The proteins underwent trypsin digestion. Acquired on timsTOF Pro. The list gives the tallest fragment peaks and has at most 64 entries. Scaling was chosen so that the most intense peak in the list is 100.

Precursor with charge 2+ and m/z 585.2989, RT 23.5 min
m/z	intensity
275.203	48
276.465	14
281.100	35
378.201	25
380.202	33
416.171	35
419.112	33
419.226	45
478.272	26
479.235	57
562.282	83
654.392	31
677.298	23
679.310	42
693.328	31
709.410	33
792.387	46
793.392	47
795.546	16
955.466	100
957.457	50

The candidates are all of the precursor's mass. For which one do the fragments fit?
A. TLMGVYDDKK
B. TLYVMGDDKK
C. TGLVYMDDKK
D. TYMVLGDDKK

B, namely TLYVMGDDKK. b and y ion matches: 2 for A, 6 for B, 1 for C and 2 for D.

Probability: 0.99
Marked peaks: y2 = 275.20, y5 = 562.28, y6 = 693.33, y7 = 792.39, y8 = 955.47, b3 = 378.20, y7 isotope = 793.39